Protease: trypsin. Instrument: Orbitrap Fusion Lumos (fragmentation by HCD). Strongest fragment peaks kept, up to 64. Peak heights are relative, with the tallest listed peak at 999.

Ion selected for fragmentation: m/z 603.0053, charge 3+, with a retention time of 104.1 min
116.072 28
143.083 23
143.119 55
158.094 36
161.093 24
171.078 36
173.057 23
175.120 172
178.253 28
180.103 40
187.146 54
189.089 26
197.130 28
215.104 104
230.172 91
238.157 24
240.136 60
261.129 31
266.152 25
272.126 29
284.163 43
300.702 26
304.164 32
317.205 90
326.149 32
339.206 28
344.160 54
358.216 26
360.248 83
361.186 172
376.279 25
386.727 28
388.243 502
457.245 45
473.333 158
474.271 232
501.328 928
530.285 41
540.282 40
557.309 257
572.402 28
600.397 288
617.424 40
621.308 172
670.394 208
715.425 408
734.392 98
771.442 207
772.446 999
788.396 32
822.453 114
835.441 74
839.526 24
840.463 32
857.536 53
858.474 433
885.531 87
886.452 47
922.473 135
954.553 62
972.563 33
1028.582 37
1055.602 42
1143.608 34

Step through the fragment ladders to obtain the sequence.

Converting the precursor at m/z 603.0053 (3+) to neutral mass gives 1805.994 Da.

The y ions, taken from the C-terminus, build up from water plus a proton (19.018):
y1 175.120: +156.102 = R
y2 304.164: +129.044 = E
y3 361.186: +57.022 = G
y4 474.271: +113.085 = L/I
y5 621.308: +147.037 = M(+15.99)
y6 734.392: +113.084 = L/I
y7 835.441: +101.049 = T
y8 922.473: +87.032 = S
Between the last y ion and the whole peptide (MH+): 884.53 = a gap (residues unknown)

With a proton (1.007) as the starting point, the b ladder from the N-terminus reads:
b1 317.205: +316.198 = S with the terminal +229.16
b2 388.243: +71.038 = A
b3 501.328: +113.085 = L/I
b4 600.397: +99.069 = V
b5 715.425: +115.028 = D
b6 772.446: +57.021 = G
b7 885.531: +113.085 = L/I
b8 972.563: +87.032 = S

The peptide that matches is (+229.16)-SAIVDGLSTLM(+15.99)LGER, with a calculated mass of 1805.976 Da. Telling L from I takes more than these masses.

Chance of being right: 0.99
Fragment matches: b6 772.446, b3 501.328, b2 388.243, y8-CH4SO 858.474, b5 715.425, b4 600.397, y5-CH4SO 557.309, y4 474.271, y6-CH4SO 670.394, y7-CH4SO 771.442, y1 175.120, y5 621.308, y3 361.186, a3 473.333, y8 922.473, int(VD) 215.104, y6 734.392, intact tag 230.172, b1 317.205, b7 885.531, a2 360.248, y7 835.441, b8-H2O 954.553, y3-NH3 344.160, a7 857.536, y4-NH3 457.245, b9-H2O 1055.602, y10-CH4SO 1028.582, int(ST-H2O) 171.078, y1-NH3 158.094, y11-CH4SO 1143.608, b8 972.563, y2 304.164, int(LM(+15.99)) 261.129, int(VDG) 272.126, a4 572.402, int(ST) 189.089, int(ST-CO) 161.093, int(DG) 173.057